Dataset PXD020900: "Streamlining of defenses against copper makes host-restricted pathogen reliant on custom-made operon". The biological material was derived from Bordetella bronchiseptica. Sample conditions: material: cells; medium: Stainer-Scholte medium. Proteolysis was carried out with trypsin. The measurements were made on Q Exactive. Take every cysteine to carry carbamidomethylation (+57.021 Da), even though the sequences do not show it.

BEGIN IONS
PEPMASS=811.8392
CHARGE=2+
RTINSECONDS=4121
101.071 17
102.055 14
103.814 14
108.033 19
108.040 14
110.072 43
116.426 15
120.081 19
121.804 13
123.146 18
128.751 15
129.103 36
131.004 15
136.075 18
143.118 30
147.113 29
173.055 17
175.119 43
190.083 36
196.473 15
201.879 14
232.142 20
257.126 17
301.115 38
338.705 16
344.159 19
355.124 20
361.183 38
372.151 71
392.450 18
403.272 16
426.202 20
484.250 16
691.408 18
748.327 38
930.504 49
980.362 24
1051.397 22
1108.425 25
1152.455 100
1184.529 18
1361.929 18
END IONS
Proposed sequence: DGQAVTASCAEGDEGR - 99%
Chemical formula: C61H99N21O29S; Calculated mass: 1621.6638 Da; Precursor error: +0.0 ppm; Intensity explained: 43%; Cleavages seen: 9 of 15; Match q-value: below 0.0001; Species: Bordetella bronchiseptica; Neutral mass: 1621.664 Da; Order not shown by the fragments: D1-G2, S8-D13
Peak identities:
  175.12 y(1) +R
  232.14 y(2) +G
  361.18 y(3) +E
  980.36 y(9)
  1051.40 y(10) +A
  1152.46 y(11) +T
  173.06 b(2) +DG
  301.12 b(3) +Q
  372.15 b(4) +A
  344.16 y(3)-NH3
  355.12 b(4)-NH3
  257.13 internal GQA
  101.07 immonium Q
  102.06 immonium E